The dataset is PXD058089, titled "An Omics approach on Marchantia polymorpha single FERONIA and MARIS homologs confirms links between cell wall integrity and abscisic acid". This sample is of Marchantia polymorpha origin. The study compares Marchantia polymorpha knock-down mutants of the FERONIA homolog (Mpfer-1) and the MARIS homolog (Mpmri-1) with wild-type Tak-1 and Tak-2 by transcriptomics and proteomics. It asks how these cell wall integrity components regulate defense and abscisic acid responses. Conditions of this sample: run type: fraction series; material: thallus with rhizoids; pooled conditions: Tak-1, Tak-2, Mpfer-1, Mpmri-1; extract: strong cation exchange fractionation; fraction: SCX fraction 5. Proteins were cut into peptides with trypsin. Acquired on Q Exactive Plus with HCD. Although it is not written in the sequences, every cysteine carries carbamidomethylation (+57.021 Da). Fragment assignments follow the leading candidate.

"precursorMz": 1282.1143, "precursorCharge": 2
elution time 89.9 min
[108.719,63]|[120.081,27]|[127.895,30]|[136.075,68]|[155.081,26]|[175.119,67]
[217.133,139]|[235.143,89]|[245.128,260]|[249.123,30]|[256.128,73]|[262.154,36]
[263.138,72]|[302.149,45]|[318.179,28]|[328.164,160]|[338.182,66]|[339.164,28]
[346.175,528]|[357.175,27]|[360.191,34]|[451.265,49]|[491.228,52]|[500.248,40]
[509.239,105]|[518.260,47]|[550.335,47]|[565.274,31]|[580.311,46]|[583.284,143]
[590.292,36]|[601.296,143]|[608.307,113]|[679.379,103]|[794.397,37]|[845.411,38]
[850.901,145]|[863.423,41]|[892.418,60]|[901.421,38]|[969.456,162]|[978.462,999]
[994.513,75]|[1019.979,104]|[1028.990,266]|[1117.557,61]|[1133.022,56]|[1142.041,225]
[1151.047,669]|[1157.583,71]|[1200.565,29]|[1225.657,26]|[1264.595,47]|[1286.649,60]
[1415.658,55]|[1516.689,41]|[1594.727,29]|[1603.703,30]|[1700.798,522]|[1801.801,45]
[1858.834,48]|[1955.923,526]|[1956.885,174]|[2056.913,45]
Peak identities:
- 175.12: y1 +R
- 338.18: y2 +Y
- 451.27: y3 +I
- 550.34: y4 +V
- 679.38: y5 +E
- 794.40: y6 +D
- 994.51: y8 +SL
- 1157.58: y9 +Y
- 1286.65: y10 +E
- 1415.66: y11 +E
- 1516.69: y12 +T
- 1700.80: y14 +PS
- 850.90: y14++
- 901.42: y15++ +T
- 1858.83: y16 +G
- 1955.92: y17 +P
- 978.46: y17++
- 1028.99: y18++ +T
- 1151.05: y20++ +PF
- 1200.57: y21++ +V
- 263.14: b2 +YV
- 360.19: b3 +P
- 608.31: b5 +FT
- 863.42: b8 +PGT
- 892.42: y15-H2O++
- 969.46: y17-H2O++
- 1019.98: y18-H2O++
- 1142.04: y20-H2O++
- 245.13: b2-H2O
- 590.29: b5-H2O
- 845.41: b8-H2O
- 235.14: a2
- 580.31: a5
- 155.08: internal PG
- 249.12: internal FT
- 256.13: internal TPG
- 328.16: internal PFT-H2O
- 346.18: internal PFT
- 357.18: internal TPGT
- 500.25: internal PFTPG
- 601.30: internal PFTPGT
- 120.08: imm. F
- 136.08: imm. Y
Best hit: YVPFTPGTPSTEEYSLDEVIYR 99%
Mods: none | Chemical formula: C118H171N25O39 | Theoretical neutral mass: 2562.2166 Da | Mass error: -1.0 ppm | Share of listed intensity explained: 83% | Cleavages seen: 19 of 21 | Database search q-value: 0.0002 | Observed mass: 2562.214 Da | Order taken from the database: P9-S10, S15-L16